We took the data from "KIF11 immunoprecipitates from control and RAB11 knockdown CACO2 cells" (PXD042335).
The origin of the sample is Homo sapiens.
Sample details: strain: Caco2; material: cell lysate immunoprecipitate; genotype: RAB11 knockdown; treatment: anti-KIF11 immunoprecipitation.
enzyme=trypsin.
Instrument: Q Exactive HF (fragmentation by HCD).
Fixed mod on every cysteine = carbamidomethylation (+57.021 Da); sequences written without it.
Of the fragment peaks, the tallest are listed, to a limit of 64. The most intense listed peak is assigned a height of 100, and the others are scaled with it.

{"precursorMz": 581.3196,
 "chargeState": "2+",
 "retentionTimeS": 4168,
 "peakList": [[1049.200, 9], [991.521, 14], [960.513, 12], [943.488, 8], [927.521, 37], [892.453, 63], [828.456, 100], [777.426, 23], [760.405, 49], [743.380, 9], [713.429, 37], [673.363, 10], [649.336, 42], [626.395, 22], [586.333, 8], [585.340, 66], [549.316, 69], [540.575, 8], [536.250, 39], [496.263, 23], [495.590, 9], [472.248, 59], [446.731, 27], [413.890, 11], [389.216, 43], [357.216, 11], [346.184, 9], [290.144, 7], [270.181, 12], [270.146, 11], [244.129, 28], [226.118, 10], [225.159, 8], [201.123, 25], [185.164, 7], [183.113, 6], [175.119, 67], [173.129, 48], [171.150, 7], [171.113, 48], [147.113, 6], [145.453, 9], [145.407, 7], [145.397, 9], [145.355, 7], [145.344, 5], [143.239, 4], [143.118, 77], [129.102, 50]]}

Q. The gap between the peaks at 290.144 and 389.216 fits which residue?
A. Delta = 99.072; match: valine (V) (residue mass 99.068).

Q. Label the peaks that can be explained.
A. {"175.119": "y1", "290.144": "y2", "389.216": "y3", "536.250": "y4", "649.336": "y5", "777.426": "y6", "892.453": "y7", "446.731": "y7(2+)", "991.521": "y8", "496.263": "y8(2+)", "171.113": "b2", "270.181": "b3", "626.395": "b6", "472.248": "y4-CH4SO", "713.429": "y6-CH4SO", "760.405": "y6-NH3", "828.456": "y7-CH4SO", "927.521": "y8-CH4SO", "143.118": "a2", "549.316": "p-CH4SO(2+)", "244.129": "int. DK", "357.216": "int. DKI"}

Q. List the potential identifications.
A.
#1 GLVDKIM(+15.99)VDR (99%)

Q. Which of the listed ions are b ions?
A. b2, b3 and b6.

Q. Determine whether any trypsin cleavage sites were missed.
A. Count: 1. Location: after K5.